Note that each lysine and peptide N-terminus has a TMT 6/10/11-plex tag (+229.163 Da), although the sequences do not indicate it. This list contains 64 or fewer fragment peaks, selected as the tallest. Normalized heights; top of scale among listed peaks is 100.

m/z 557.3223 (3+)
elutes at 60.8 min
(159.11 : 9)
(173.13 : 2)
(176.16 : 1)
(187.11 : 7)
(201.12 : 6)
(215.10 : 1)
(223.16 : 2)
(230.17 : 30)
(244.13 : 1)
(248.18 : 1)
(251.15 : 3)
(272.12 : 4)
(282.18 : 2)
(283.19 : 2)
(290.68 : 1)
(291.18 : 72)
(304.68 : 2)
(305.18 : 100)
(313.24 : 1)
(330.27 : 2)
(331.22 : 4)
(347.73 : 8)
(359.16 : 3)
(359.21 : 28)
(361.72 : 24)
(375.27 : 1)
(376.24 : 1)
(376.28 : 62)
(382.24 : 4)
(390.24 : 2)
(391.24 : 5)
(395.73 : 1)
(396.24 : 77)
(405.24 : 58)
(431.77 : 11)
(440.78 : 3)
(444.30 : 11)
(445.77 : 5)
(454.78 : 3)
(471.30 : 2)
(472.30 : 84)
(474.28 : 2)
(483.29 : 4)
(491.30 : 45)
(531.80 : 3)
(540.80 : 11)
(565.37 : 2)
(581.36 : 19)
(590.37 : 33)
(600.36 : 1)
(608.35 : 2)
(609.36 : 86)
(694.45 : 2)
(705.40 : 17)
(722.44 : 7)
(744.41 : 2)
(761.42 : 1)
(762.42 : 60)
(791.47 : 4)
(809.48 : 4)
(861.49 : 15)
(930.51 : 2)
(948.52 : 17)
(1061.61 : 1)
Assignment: ELHLSVGDVDK [0.99]
Calculated mass: 1668.9452 Da
Precursor error: -0.1 ppm
Explained intensity: 87%
Backbone bonds with an ion: 10 of 10
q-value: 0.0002
Source protein: Protein nervous wreck (nwk, X2JAU8)
Protein positions: 143-153
Measured neutral mass: 1668.945 Da
Residues whose order the peaks leave open: none
Marked peaks:
(159.11 : 9) [SV-28 internal]
(173.13 : 2) [LS-28 internal]
(176.16 : 1) [?]
(187.11 : 7) [SV internal]
(201.12 : 6) [LS internal]
(215.10 : 1) [DV internal]
(223.16 : 2) [LH-28 internal]
(230.17 : 30) [whole tag]
(244.13 : 1) [SVG internal]
(248.18 : 1) [?]
(251.15 : 3) [LH internal]
(272.12 : 4) [VGD internal]
(282.18 : 2) [?]
(283.19 : 2) [?]
(290.68 : 1) [?]
(291.18 : 72) [?]
(304.68 : 2) [?]
(305.18 : 100) [b3^2]
(313.24 : 1) [?]
(330.27 : 2) [?]
(331.22 : 4) [a1]
(347.73 : 8) [?]
(359.16 : 3) [SVGD internal]
(359.21 : 28) [b1]
(361.72 : 24) [b4^2]
(375.27 : 1) [?]
(376.24 : 1) [?]
(376.28 : 62) [y1]
(382.24 : 4) [?]
(390.24 : 2) [?]
(391.24 : 5) [?]
(395.73 : 1) [?]
(396.24 : 77) [b5-18^2]
(405.24 : 58) [b5^2]
(431.77 : 11) [?]
(440.78 : 3) [?]
(444.30 : 11) [a2]
(445.77 : 5) [b6-18^2]
(454.78 : 3) [b6^2]
(471.30 : 2) [?]
(472.30 : 84) [b2]
(474.28 : 2) [y2-17]
(483.29 : 4) [b7^2]
(491.30 : 45) [y2]
(531.80 : 3) [b8-18^2]
(540.80 : 11) [b8^2]
(565.37 : 2) [?]
(581.36 : 19) [a3]
(590.37 : 33) [y3]
(600.36 : 1) [?]
(608.35 : 2) [?]
(609.36 : 86) [b3]
(694.45 : 2) [a4]
(705.40 : 17) [y4]
(722.44 : 7) [b4]
(744.41 : 2) [y5-18]
(761.42 : 1) [?]
(762.42 : 60) [y5]
(791.47 : 4) [b5-18]
(809.48 : 4) [b5]
(861.49 : 15) [y6]
(930.51 : 2) [y7-18]
(948.52 : 17) [y7]
(1061.61 : 1) [y8]

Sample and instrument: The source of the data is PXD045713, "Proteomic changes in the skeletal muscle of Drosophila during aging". Species sampled: Drosophila melanogaster. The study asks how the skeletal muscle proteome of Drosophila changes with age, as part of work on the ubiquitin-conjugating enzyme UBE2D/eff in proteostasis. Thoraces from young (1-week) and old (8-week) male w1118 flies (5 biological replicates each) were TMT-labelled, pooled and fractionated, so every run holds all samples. The proteins had been digested by trypsin. Instrument used: Orbitrap Fusion. Fragmentation used: HCD.